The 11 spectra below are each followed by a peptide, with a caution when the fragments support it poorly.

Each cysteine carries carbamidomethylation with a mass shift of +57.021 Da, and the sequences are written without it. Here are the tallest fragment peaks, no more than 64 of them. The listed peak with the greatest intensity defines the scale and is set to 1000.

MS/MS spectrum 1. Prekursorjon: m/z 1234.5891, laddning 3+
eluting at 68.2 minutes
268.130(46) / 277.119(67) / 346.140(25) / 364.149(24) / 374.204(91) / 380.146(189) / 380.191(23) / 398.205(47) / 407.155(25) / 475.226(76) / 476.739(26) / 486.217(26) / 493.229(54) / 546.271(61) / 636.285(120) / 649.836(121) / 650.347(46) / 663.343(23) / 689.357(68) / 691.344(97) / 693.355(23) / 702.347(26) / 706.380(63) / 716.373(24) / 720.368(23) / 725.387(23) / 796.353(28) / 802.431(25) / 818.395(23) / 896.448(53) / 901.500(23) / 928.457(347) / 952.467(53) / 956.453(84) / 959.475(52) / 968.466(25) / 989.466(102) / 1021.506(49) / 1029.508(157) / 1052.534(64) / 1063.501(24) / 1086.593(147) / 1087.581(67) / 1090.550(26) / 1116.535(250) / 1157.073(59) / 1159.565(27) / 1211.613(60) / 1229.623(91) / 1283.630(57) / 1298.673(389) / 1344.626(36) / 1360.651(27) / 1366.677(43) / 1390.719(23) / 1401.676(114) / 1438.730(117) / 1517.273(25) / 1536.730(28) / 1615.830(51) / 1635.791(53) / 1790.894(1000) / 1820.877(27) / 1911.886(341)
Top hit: LDFENEMATAASSSSLEKSYELPDGQVITIGNER
Confidence in the match: 90%
Runners-up: none
Formula: C157H249N41O60S | Intensity explained: 49% | Bond coverage: 9 of 33 | Neutral mass: 3700.745 Da | Order taken from the database: L1-S12, S13-K18, S19-E21, P23-D24, G25-Q26, T29-I30, G31-R34
Explained peaks: 475.226 is y4 | 689.357 is y6 +TI | 802.431 is y7 +I | 901.500 is y8 +V | 1086.593 is y10 +GQ | 1298.673 is y12 +PD | 649.836 is y12++ | 706.380 is y13++ +L | 1790.894 is y16 +SYE | 1211.613 is y22++ | 1911.886 is b18 | 956.453 is b18++ | 1159.565 is y21-NH3++ | 277.119 is int. FE | 380.146 is int. SYE | 493.229 is int. SYEL

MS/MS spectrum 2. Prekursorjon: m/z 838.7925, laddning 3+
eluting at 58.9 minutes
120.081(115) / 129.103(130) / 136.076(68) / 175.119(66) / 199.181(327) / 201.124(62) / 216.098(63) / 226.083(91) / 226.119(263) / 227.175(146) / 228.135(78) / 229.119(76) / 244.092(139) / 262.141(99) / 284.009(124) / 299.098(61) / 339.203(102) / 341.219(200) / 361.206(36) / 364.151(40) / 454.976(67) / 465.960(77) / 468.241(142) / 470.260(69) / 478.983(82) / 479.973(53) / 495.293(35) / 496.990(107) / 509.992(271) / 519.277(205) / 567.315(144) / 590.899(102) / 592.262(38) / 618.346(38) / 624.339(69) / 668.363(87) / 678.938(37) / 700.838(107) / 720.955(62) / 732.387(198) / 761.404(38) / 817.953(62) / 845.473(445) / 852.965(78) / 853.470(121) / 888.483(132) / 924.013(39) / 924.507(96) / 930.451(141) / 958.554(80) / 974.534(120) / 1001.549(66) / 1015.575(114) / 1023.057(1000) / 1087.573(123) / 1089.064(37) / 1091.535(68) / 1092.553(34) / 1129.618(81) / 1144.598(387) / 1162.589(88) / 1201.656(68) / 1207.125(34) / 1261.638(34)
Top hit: IINEPTAAAIAYGLDKKVGAERN(deam)V
Confidence in the match: 90%
Runners-up: none
Formula: C111H184N30O36 | Intensity explained: 40% | Bond coverage: 7 of 23 | From protein: Heat shock cognate 71 kDa protein (HSPA8, P11142) | Neutral mass: 2513.356 Da | Order taken from the database: A9-V24
Explained peaks: 852.965 is y16++ | 888.483 is y17++ +A | 924.013 is y18++ +A | 974.534 is y19++ +T | 1023.057 is y20++ +P | 1087.573 is y21++ +E | 1144.598 is y22++ +N | 227.175 is b2 +II | 341.219 is b3 +N | 470.260 is b4 +E | 567.315 is b5 +P | 668.363 is b6 +T | 199.181 is a2 | 228.135 is int. VGA | 136.076 is imm. Y | 853.470 is y16++ isotope

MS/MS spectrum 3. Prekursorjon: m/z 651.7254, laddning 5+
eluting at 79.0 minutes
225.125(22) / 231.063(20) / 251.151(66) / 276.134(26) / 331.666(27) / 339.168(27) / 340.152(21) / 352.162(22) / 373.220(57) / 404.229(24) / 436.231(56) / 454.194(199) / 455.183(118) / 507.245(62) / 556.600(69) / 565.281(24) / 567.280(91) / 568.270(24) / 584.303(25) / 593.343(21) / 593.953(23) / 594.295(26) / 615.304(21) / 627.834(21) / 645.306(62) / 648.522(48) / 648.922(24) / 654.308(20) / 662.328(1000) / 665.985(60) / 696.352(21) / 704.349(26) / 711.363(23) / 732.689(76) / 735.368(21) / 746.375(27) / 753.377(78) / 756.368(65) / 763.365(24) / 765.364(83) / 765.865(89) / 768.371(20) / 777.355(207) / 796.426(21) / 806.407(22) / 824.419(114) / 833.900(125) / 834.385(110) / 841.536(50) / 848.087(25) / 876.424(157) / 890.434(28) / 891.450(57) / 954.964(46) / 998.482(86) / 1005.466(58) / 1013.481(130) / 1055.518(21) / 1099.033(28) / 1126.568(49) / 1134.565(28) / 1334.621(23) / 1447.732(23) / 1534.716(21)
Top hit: (ac)-LDNLKGTFSQLSELHCDKLHVDPENFR
Confidence in the match: 99%
Runners-up: none
Formula: C142H220N40O46S | Intensity explained: 59% | Bond coverage: 14 of 26 | From protein: Hemoglobin subunit delta (HBD, P02042) | Neutral mass: 3253.591 Da | Order taken from the database: L1-S9, Q10-L11, C16-D17, N25-R27
Explained peaks: 436.231 is y3 +NFR | 565.281 is y4 +E | 662.328 is y5 +P | 331.666 is y5++ | 777.355 is y6 +D | 876.424 is y7 +V | 1013.481 is y8 +H | 507.245 is y8++ | 1126.568 is y9 +L | 627.834 is y10++ +K | 765.364 is y12++ +CD | 833.900 is y13++ +H | 890.434 is y14++ +L | 593.953 is y14+++ | 954.964 is y15++ +E | 998.482 is y16++ +S | 665.985 is y16+++ | 746.375 is y18+++ +QL | 645.306 is y5-NH3 | 756.368 is y12-H2O++ | 251.151 is int. LH | 352.162 is int. HVD | 765.865 is y12++ isotope

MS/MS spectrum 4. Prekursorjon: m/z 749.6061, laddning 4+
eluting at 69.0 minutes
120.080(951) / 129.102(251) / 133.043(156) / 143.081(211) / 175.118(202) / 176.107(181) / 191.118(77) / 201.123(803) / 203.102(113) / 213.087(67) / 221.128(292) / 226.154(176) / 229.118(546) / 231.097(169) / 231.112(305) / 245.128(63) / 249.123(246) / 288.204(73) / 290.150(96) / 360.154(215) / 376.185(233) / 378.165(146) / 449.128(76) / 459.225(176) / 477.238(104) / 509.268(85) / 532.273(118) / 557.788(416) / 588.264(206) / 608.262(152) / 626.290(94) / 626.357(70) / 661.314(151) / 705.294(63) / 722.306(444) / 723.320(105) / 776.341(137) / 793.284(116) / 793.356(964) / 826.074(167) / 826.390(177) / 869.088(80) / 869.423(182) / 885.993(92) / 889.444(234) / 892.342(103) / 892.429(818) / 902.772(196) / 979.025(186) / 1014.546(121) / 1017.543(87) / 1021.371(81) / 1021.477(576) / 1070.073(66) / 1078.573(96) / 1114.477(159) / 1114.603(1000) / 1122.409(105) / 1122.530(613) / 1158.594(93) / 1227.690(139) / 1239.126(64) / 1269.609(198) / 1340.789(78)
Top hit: AAFTECCQAADKAACLLPKLDELRDE
Confidence in the match: 90%
Runners-up: none
Formula: C125H203N35O44S3 | Intensity explained: 35% | Bond coverage: 16 of 25 | From protein: Albumin (ALB, P02768) | Neutral mass: 2994.395 Da | Order taken from the database: A10-D11, K12-L16, L23-E26
Explained peaks: 532.273 is y4 | 661.314 is y5 +E | 776.341 is y6 +D | 889.444 is y7 +L | 1017.543 is y8 +K | 509.268 is y8++ | 1114.603 is y9 +P | 557.788 is y9++ | 1227.690 is y10 +L | 885.993 is y15++ | 979.025 is y17++ +AD | 1014.546 is y18++ +A | 1078.573 is y19++ +Q | 1158.594 is y20++ +C | 826.074 is y21+++ +C | 869.088 is y22+++ +E | 902.772 is y23+++ +T | 143.081 is b2 +AA | 290.150 is b3 +F | 1021.371 is b9-H2O | 449.128 is int. CCQ | 120.080 is imm. F | 133.043 is imm. C(cam) | 869.423 is y22+++ isotope

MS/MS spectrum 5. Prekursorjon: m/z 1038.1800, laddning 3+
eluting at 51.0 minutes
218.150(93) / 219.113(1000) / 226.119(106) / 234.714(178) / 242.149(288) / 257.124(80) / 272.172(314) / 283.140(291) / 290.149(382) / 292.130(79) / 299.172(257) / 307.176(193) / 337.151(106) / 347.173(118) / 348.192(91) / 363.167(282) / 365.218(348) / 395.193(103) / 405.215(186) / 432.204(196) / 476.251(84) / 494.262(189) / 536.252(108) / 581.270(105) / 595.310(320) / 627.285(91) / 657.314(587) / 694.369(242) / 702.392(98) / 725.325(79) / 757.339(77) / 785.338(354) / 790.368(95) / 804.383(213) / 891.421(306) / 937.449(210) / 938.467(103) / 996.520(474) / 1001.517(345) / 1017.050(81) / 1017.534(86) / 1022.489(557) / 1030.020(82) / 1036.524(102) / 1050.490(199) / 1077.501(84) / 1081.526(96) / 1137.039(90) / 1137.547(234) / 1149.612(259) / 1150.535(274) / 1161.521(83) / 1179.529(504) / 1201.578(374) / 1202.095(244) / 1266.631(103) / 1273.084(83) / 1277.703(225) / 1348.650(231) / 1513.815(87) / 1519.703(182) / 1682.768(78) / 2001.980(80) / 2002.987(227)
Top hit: AFAQYLQQCPFEDHVKLVNEVTEFAK picked at isotope +1
Confidence in the match: 80%
Runners-up: none
Neutral mass: 3111.518 Da (M+1 peak)
Explained peaks: 218.150 is y2 +AK | 365.218 is y3 +F | 494.262 is y4 +E | 595.310 is y5 +T | 937.449 is y8 +NEV | 1036.524 is y9 +V | 1149.612 is y10 +L | 1277.703 is y11 +K | 1513.815 is y13 +HV | 1001.517 is y17++ | 1081.526 is y18++ +C | 219.113 is b2 +AF | 290.149 is b3 +A | 581.270 is b5 +QY | 694.369 is b6 +L | 348.192 is y3-NH3 | 476.251 is y4-H2O | 1137.039 is y19-NH3++ | 347.173 is int. FAQ | 363.167 is int. AQY | 405.215 is int. QYL | 725.325 is int. PFEDHV | 1137.547 is y19-NH3++ isotope

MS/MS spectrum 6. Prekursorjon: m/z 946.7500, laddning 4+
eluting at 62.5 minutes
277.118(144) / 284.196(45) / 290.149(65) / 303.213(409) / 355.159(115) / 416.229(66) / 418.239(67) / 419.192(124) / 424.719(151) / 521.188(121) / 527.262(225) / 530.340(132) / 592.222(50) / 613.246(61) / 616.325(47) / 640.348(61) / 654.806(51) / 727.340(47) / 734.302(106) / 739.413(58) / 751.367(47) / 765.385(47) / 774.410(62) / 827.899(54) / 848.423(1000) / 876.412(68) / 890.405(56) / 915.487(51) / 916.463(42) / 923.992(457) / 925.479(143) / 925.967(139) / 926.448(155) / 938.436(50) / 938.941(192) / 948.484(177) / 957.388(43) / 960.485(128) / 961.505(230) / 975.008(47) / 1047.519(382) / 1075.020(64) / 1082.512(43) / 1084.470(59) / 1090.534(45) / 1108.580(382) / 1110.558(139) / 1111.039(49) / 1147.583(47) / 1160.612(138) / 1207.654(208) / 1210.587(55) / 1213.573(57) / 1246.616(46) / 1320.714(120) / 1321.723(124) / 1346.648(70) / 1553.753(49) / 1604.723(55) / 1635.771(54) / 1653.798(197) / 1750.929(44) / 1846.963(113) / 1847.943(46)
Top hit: ALVPQEEELDDQKIQVTPPGFQLVFLPFADDKR picked at isotope +1
Confidence in the match: 90%
Runners-up: none
Formula: C173H268N42O53 | Intensity explained: 53% | Bond coverage: 11 of 32 | From protein: X-ray repair cross-complementing protein 6 (XRCC6, P12956) | Neutral mass: 3782.971 Da (M+1 peak) | Order taken from the database: A1-V3, P4-L9, D10-T17, P18-Q22, F28-D30, K32-R33
Explained peaks: 303.213 is y2 +KR | 418.239 is y3 +D | 751.367 is y6 +FAD | 848.423 is y7 +P | 424.719 is y7++ | 961.505 is y8 +L | 1108.580 is y9 +F | 1207.654 is y10 +V | 1320.714 is y11 +L | 1846.963 is y16 | 923.992 is y16++ | 616.325 is y16+++ | 925.479 is y24+++ | 284.196 is b3 +ALV | 915.487 is y16-NH3++ | 1321.723 is y23-NH3++ | 1847.943 is y32-NH3++ | 960.485 is b17-NH3++ | 355.159 is int. PQE | 527.262 is int. PPGFQ | 613.246 is int. PQEEE

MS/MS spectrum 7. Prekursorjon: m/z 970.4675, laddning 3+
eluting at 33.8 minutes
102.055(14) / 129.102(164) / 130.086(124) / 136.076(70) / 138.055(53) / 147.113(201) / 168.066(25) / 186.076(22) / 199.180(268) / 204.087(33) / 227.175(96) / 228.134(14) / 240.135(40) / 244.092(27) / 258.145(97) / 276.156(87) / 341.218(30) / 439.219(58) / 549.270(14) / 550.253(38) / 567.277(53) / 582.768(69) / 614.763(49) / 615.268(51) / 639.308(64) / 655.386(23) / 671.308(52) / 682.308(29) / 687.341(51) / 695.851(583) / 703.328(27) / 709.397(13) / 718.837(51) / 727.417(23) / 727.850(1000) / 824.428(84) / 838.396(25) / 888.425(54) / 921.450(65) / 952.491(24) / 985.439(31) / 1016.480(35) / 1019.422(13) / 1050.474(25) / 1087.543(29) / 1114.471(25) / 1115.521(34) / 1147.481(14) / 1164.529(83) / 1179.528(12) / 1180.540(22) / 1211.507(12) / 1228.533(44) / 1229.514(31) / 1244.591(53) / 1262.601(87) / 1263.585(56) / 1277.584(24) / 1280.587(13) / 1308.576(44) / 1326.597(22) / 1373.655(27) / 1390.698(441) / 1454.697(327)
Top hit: NVEMDAAPGVDLSRILNEM(ox)RDQYEK
Confidence in the match: 90%
Runners-up: none
Formula: C121H197N35O44S2 | Intensity explained: 79% | Bond coverage: 9 of 24 | Neutral mass: 2908.381 Da | Order taken from the database: N1-R14, N17-E18, M19-R20
Explained peaks: 147.113 is y1 +K | 276.156 is y2 +E | 439.219 is y3 +Y | 567.277 is y4 +Q | 682.308 is y5 +D | 985.439 is y7 +M(ox)R | 1228.533 is y9 +NE | 614.763 is y9++ | 671.308 is y10++ +L | 1454.697 is y11 +I | 727.850 is y11++ | 129.102 is y1-H2O | 130.086 is y1-NH3 | 258.145 is y2-H2O | 549.270 is y4-H2O | 550.253 is y4-NH3 | 1164.529 is y9-CH4SO | 1211.507 is y9-NH3 | 582.768 is y9-CH4SO++ | 639.308 is y10-CH4SO++ | 1390.698 is y11-CH4SO | 695.851 is y11-CH4SO++ | 199.180 is int. IL-CO | 227.175 is int. IL | 228.134 is int. LN | 240.135 is int. AAP | 244.092 is int. NE | 341.218 is int. ILN | 102.055 is imm. E | 136.076 is imm. Y | 615.268 is y9++ isotope

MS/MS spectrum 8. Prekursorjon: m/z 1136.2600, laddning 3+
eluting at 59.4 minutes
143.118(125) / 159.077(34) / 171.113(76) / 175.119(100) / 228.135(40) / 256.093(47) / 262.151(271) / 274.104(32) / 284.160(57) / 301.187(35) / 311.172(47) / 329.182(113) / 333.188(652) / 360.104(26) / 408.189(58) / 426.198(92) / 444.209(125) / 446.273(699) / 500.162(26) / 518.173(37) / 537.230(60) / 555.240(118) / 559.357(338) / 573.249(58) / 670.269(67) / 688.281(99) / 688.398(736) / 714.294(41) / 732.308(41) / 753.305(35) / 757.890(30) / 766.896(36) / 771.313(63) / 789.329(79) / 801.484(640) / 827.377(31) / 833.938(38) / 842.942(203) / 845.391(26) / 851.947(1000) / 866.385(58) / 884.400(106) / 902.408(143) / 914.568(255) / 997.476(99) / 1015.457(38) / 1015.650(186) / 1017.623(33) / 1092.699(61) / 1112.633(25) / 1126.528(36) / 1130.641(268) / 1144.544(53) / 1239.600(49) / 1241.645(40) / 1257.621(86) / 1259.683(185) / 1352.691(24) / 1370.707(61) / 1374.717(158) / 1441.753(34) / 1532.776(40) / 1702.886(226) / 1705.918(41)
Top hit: (ac)-TVLYDVQELRRAMKGAGTDEGCLIEILASR
Confidence in the match: 90%
Runners-up: none
Formula: C145H244N42O48S2 | Intensity explained: 44% | Bond coverage: 8 of 29 | From protein: Annexin A4 (ANXA4, P09525) | Neutral mass: 3405.758 Da | Order taken from the database: T1-C22
Explained peaks: 175.119 is y1 +R | 262.151 is y2 +S | 333.188 is y3 +A | 446.273 is y4 +L | 559.357 is y5 +I | 688.398 is y6 +E | 801.484 is y7 +I | 914.568 is y8 +L | 1241.645 is b10-H2O | 159.077 is int. GT | 228.135 is int. VQ | 256.093 is int. GTD-H2O | 274.104 is int. GTD

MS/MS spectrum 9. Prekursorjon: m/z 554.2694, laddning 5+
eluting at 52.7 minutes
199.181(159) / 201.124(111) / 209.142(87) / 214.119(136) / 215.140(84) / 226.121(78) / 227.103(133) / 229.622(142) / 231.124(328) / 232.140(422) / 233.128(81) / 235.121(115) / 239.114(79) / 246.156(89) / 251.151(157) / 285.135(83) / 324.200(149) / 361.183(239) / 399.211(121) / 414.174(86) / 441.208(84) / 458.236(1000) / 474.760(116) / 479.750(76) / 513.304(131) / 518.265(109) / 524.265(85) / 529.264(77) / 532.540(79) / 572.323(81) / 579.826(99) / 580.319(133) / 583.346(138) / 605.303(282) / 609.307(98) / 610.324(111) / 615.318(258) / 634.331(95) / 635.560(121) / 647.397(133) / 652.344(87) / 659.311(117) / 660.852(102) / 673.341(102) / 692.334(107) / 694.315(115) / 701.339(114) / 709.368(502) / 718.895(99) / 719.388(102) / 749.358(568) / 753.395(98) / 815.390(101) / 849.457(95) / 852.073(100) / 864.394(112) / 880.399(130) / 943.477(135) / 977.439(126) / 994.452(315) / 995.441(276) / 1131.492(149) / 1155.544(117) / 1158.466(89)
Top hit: VNFGRPEGGKFDFGKHNMGSFPEGR
Confidence in the match: 90%
Runners-up: none
Formula: C123H179N37O35S | Intensity explained: 38% | Bond coverage: 10 of 24 | From protein: RNA-binding protein 12B (RBM12B, Q8IXT5) | Neutral mass: 2766.311 Da | Order taken from the database: V1-N2, G4-K15, P22-E23, G24-R25
Explained peaks: 232.140 is y2 +GR | 458.236 is y4 +PE | 229.622 is y4++ | 605.303 is y5 +F | 692.334 is y6 +S | 749.358 is y7 +G | 880.399 is y8 +M | 994.452 is y9 +N | 1131.492 is y10 +H | 852.073 is y23+++ | 214.119 is b2 +VN | 361.183 is b3 +F | 1155.544 is b21++ | 441.208 is y4-NH3

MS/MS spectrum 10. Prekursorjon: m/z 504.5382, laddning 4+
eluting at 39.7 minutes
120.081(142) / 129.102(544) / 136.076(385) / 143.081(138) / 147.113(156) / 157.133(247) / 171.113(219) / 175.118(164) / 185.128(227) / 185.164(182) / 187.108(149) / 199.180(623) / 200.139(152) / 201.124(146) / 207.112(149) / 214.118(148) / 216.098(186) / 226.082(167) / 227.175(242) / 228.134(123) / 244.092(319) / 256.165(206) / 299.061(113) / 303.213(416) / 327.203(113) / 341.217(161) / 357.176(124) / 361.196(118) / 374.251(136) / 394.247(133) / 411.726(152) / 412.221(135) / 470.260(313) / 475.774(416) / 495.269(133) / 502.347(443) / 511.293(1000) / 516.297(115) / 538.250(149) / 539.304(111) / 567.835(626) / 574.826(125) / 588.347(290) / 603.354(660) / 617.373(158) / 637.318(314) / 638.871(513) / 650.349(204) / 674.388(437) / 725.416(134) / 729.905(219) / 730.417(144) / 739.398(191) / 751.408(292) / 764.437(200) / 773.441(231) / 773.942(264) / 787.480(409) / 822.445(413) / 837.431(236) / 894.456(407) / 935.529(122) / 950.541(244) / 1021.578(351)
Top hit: IINEPTAAAIAYGLDKKVGA
Confidence in the match: 90%
Runners-up: none
Formula: C91H151N23O28 | Intensity explained: 56% | Bond coverage: 12 of 19 | From protein: Heat shock cognate 71 kDa protein (HSPA8, P11142) | Neutral mass: 2014.124 Da | Order taken from the database: P5-T6, G13-L14, K16-A20
Explained peaks: 502.347 is y5 | 617.373 is y6 +D | 787.480 is y8 +GL | 394.247 is y8++ | 950.541 is y9 +Y | 475.774 is y9++ | 1021.578 is y10 +A | 511.293 is y10++ | 567.835 is y11++ +I | 603.354 is y12++ +A | 638.871 is y13++ +A | 674.388 is y14++ +A | 773.441 is y16++ +PT | 227.175 is b2 +II | 341.217 is b3 +N | 470.260 is b4 +E | 739.398 is b7 +PTA | 228.134 is y3-H2O | 764.437 is y16-H2O++ | 650.349 is b6-H2O | 199.180 is a2 | 143.081 is int. AA | 157.133 is int. AI-CO | 171.113 is int. GL | 185.128 is int. AI | 412.221 is int. PTAAA | 136.076 is imm. Y | 773.942 is y16++ isotope

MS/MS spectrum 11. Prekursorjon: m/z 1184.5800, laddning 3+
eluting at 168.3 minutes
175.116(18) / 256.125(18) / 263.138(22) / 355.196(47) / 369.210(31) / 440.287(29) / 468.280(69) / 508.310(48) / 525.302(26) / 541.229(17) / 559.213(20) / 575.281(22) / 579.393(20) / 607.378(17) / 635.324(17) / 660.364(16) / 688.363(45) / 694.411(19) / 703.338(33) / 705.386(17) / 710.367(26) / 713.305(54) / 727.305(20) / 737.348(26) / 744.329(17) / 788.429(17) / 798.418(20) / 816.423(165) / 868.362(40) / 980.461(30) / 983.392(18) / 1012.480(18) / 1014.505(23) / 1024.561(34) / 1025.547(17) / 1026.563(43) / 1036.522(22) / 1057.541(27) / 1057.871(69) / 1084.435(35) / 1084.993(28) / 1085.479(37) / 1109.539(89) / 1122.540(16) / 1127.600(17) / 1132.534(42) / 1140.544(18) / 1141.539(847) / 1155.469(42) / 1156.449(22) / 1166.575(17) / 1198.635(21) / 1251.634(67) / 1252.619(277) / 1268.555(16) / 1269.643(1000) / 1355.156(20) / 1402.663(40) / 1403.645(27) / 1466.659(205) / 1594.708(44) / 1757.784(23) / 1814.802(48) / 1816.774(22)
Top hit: TQAGSEVSALLGRIPSAVGYQPTLATDMGTM(ox)QER
Confidence in the match: 45%
Runners-up: TQAGSEVSALLGRIPSAVGYQPTLATDM(ox)GTMQER [40%]
The site of the modification is ambiguous.
From protein: ATP synthase F(1) complex subunit beta, mitochondrial (ATP5F1B, P06576) | Neutral mass: 3550.718 Da
Explained peaks (best match): 175.116 is y1 +R | 868.362 is y7 | 983.392 is y8 +D | 1084.435 is y9 +T | 1155.469 is y10 +A | 1268.555 is y11 +L | 1466.659 is y13 +PT | 1594.708 is y14 +Q | 1757.784 is y15 +Y | 1814.802 is y16 +G | 1084.993 is y20++ | 1141.539 is y21++ +I | 1057.541 is b11 | 1402.663 is y13-CH4SO | 1109.539 is y21-CH4SO++ | 1132.534 is y21-H2O++ | 355.196 is int. PSAV | 369.210 is int. IPSA | 575.281 is int. PSAVGY

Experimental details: Sample origin: Homo sapiens. Precursor fragmentation: HCD.